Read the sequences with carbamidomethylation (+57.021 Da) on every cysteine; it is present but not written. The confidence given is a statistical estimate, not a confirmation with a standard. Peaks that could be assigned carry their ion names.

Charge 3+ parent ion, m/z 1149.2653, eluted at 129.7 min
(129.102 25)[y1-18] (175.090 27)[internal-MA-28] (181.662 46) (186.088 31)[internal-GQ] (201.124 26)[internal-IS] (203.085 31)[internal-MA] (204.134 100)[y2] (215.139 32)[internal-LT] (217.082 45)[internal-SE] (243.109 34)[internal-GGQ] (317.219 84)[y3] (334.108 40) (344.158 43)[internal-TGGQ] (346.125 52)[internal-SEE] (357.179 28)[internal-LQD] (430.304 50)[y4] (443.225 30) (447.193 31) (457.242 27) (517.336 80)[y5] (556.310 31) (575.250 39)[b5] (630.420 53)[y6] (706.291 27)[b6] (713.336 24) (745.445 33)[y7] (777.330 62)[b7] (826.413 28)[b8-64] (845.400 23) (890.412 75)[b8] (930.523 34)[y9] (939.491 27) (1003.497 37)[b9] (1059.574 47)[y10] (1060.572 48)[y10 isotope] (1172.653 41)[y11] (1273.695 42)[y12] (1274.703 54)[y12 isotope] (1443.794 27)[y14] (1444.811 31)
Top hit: AM(ox)LQDMAILTGGQVISEEVGLTLENADLSLLGK, probability 75% or AMLQDM(ox)AILTGGQVISEEVGLTLENADLSLLGK, probability 25%
These differ only in where the modification sits.
Species: Mycobacterium tuberculosis | Precursor neutral mass: 3444.774 Da

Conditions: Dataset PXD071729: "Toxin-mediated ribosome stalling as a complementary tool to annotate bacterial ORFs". This sample is of Mycobacterium tuberculosis H37Rv origin. Digestion: trypsin. The instrument was Orbitrap Eclipse.